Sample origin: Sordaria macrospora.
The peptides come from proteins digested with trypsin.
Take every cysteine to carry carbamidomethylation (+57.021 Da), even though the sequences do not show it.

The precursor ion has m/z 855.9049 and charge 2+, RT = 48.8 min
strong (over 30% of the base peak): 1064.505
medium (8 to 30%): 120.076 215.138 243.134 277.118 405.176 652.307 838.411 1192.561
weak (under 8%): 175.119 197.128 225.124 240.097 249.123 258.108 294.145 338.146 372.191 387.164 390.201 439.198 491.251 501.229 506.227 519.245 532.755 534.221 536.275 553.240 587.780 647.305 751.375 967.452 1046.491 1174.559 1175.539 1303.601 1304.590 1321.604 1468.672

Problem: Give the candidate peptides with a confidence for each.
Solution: EIFEQPESVVNTM(diox)R (0.90)

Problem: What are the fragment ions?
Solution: y1 = 175.119, a2 = 215.138, b2-H2O = 225.124, int(EQ-H2O) = 240.097, b2 = 243.134, int(FE-CO) = 249.123, int(EQ) = 258.108, int(FE) = 277.118, y2 = 338.146, b3-H2O = 372.191, int(FEQ-H2O) = 387.164, b3 = 390.201, int(FEQ) = 405.176, y3 = 439.198, a4 = 491.251, b4-H2O = 501.229, b4 = 519.245, y9 2+ = 532.755, y4 = 553.240, y10-H2O 2+ = 587.780, b5 = 647.305, y5 = 652.307, y6 = 751.375, y7 = 838.411, y8 = 967.452, y9-H2O = 1046.491, y9 = 1064.505, y10-H2O = 1174.559, y10-NH3 = 1175.539, y10 = 1192.561, y11-H2O = 1303.601, y11-NH3 = 1304.590, y11 = 1321.604, y12 = 1468.672

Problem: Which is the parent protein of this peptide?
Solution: glutamine--fructose-6-phosphate transaminase (isomerizing) (SMACR_00314, A0A8S9A5X9), residues 346 to 359.

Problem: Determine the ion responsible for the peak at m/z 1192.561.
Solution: The ion y10 gives the peak at m/z 1192.561; it corresponds to the last 10 residues (QPESVVNTMR), charge 1+.

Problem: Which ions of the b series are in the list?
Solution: b2, b3, b4 and b5.

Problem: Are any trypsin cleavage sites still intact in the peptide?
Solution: No missed cleavages.